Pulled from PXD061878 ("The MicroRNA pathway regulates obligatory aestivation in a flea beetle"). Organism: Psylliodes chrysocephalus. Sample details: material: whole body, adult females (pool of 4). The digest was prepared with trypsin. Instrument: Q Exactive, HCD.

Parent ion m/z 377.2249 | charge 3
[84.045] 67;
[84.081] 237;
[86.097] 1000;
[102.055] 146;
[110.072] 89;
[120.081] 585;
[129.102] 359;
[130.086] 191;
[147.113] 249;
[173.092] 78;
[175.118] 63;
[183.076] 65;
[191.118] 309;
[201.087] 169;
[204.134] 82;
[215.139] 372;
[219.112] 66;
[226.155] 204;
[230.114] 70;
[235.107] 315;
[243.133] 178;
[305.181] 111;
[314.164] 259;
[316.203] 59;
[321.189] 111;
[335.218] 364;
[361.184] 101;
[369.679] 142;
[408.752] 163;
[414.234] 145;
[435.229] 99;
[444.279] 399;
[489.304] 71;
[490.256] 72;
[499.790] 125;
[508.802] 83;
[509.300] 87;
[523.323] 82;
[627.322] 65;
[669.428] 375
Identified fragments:
  147.113 y1
  444.279 y4
  669.428 y6
  335.218 y6(2+)
  408.752 y7(2+)
  243.133 b2
  129.102 y1-H2O
  130.086 y1-NH3
  499.790 y9-H2O(2+)
  215.139 a2
  173.092 internal-EA-CO
  183.076 internal-EA-H2O
  191.118 internal-AF-CO
  201.087 internal-EA
  219.112 internal-AF
  226.155 internal-PK
  523.323 internal-PKPTV
  84.045 Imm-E-H2O
  84.081 Imm-K-NH3
  86.097 Imm-L/I
  102.055 Imm-E
  120.081 Imm-F
Putative peptide: LEAFPKPTVK (0.99)
Theoretical neutral mass: 1128.6543 Da
Matched intensity: 74%
Bonds covered: 5 of 9
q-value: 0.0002
Protein: Obscurin (PSYICH_LOCUS8494, A0A9P0GFX6)
Taxon: Psylliodes chrysocephalus
Neutral mass: 1128.653 Da
Order taken from the database: L1-E2, P5-K6, P7-V9